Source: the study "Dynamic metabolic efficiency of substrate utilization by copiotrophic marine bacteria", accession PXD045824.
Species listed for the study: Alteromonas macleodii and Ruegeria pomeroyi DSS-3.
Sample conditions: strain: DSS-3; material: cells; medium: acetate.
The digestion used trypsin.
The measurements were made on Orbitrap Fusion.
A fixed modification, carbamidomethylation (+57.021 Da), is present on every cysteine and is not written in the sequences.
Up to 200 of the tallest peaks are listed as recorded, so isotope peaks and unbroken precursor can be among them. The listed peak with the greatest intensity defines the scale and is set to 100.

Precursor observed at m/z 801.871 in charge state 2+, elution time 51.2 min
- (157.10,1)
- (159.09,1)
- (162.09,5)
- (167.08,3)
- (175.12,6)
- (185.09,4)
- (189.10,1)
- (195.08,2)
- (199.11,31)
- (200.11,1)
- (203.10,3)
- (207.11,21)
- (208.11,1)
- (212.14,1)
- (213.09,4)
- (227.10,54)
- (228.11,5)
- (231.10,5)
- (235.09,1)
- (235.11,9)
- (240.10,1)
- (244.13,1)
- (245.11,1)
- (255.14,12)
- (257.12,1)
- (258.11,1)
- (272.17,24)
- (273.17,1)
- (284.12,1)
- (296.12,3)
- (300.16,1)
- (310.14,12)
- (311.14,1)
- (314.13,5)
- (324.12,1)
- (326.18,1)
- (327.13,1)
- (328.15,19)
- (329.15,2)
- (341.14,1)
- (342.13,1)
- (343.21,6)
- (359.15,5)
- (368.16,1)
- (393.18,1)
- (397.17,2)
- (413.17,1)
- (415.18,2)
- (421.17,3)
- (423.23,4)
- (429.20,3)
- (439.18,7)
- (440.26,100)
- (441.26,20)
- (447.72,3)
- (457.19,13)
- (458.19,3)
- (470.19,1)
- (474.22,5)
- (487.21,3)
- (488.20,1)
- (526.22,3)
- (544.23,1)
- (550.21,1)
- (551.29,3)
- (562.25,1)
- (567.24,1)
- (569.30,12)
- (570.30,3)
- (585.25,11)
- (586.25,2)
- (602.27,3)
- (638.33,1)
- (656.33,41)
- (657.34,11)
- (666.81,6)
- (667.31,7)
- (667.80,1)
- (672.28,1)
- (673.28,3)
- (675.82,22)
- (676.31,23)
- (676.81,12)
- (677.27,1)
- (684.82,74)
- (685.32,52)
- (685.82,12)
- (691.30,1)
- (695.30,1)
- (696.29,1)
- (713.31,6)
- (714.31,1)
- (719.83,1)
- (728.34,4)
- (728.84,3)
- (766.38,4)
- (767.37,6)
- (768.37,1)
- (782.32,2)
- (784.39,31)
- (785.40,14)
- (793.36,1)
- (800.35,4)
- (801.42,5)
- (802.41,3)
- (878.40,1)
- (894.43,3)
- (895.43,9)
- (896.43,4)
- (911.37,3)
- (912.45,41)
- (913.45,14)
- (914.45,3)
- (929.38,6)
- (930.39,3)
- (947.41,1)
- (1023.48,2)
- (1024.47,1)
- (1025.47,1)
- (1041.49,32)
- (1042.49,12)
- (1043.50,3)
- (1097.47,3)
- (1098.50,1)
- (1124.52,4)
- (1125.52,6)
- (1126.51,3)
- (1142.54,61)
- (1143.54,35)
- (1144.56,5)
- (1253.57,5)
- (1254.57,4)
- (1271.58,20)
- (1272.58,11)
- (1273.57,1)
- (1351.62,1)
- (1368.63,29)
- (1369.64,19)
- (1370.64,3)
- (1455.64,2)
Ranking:
#1 FSPETEQQSEPAPR (near certain, 99%)
Molecular formula: C68H103N19O26 | Bond coverage: 13 of 13 | Protein: 5-bromo-4-chloroindolyl phosphate hydrolysis protein (SPO2985, Q5LP65) | Location: 9-22 | Protein's organism: Ruegeria pomeroyi | Observed mass: 1601.727 Da | Stretches of unproven order: none
Fragment annotation:
- 175.12: y1
- 272.17: y2
- 343.21: y3
- 440.26: y4
- 569.30: y5
- 656.33: y6
- 784.39: y7
- 912.45: y8
- 1041.49: y9
- 1142.54: y10
- 1271.58: y11
- 1368.63: y12
- 684.82: y12++
- 728.34: y13++
- 235.11: b2
- 562.25: b5
- 947.41: b8
- 255.14: y2-NH3
- 326.18: y3-NH3
- 423.23: y4-NH3
- 551.29: y5-H2O
- 638.33: y6-H2O
- 766.38: y7-H2O
- 767.37: y7-NH3
- 895.43: y8-NH3
- 447.72: y8-H2O++
- 1023.48: y9-H2O
- 1024.47: y9-NH3
- 1124.52: y10-H2O
- 1125.52: y10-NH3
- 1253.57: y11-H2O
- 1351.62: y12-NH3
- 675.82: y12-H2O++
- 676.31: y12-NH3++
- 544.23: b5-H2O
- 673.28: b6-H2O
- 207.11: a2
- 793.36: prec-NH3++
- 157.10: int. SP-CO
- 167.08: int. SP-H2O
- 185.09: int. SP
- 199.11: int. PE-CO
- 203.10: int. ET-CO
- 213.09: int. ET-H2O
- 227.10: int. PE
- 231.10: int. ET
- 240.10: int. EQ-H2O
- 257.12: int. QQ
- 258.11: int. EQ
- 296.12: int. SPE-H2O
- 310.14: int. PET-H2O
- 314.13: int. SPE
- 328.15: int. PET
- 341.14: int. TEQ-H2O
- 359.15: int. TEQ
- 415.18: int. SPET
- 457.19: int. PETE
- 487.21: int. TEQQ
- 585.25: int. PETEQ
- 713.31: int. PETEQQ
- 200.11: int. PE-CO isotope
- 208.11: a2 isotope
- 228.11: int. PE isotope
- 273.17: y2 isotope
- 311.14: int. PET-H2O isotope
- 329.15: int. PET isotope
- 441.26: y4 isotope
- 458.19: int. PETE isotope
- 570.30: y5 isotope
- 586.25: int. PETEQ isotope
- 657.34: y6 isotope
- 685.32: y12++ isotope
- 685.82: y12++ 2nd isotope
- 714.31: int. PETEQQ isotope
- 728.84: y13++ isotope
- 768.37: y7-NH3 isotope
- 785.40: y7 isotope
- 896.43: y8-NH3 isotope
- 913.45: y8 isotope
- 914.45: y8 2nd isotope
- 1042.49: y9 isotope
- 1043.50: y9 2nd isotope
- 1126.51: y10-NH3 isotope
- 1143.54: y10 isotope
- 1254.57: y11-H2O isotope
- 1272.58: y11 isotope
- 1369.64: y12 isotope
- 1370.64: y12 2nd isotope